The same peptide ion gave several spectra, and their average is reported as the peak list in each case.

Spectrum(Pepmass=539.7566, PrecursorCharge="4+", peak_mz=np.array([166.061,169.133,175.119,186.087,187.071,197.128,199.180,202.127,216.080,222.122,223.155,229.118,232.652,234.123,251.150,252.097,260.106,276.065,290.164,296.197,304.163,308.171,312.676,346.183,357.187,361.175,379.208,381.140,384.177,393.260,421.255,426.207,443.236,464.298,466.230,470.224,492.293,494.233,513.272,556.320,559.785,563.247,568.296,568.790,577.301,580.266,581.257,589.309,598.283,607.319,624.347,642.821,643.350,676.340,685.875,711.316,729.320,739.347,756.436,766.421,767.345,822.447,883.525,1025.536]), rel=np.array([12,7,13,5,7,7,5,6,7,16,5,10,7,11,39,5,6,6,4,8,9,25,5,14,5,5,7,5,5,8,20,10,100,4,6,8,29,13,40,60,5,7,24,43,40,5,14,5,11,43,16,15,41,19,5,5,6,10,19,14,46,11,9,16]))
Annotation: 175.119 = y1 +R, 346.183 = y3 +GN, 443.236 = y4 +P, 222.122 = y4++, 556.320 = y5 +L, 643.350 = y6 +S, 756.436 = y7 +I, 251.150 = b2 +IH, 308.171 = b3 +G, 421.255 = b4 +L, 492.293 = b5 +A, 607.319 = b6 +D, 304.163 = b6++, 767.345 = b7 +C(+57.02), 384.177 = b7++, 426.207 = y4-NH3, 290.164 = b3-H2O, 202.127 = b4-H2O++, 589.309 = b6-H2O, 223.155 = a2, 393.260 = a4, 464.298 = a5, 739.347 = a7, 186.087 = internal QG, 187.071 = internal AD, 260.106 = internal MQ, 276.065 = internal DC(+57.02), 379.208 = internal HGLA
Candidates, best first:
* IHGLADC(+57.02)MQGEM(+57.02)ISLPGNR [0.60]
* IHGLADC(+57.02)M(+57.02)QGEMISLPGNR [0.35]
* IHGLADC(+57.02)MQGE(+57.02)MISLPGNR [0.05]
These differ only in where the modification sits.
Protein's organism: Escherichia coli

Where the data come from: Sampled organism(s): Escherichia coli. Which fragmentation method? HCD.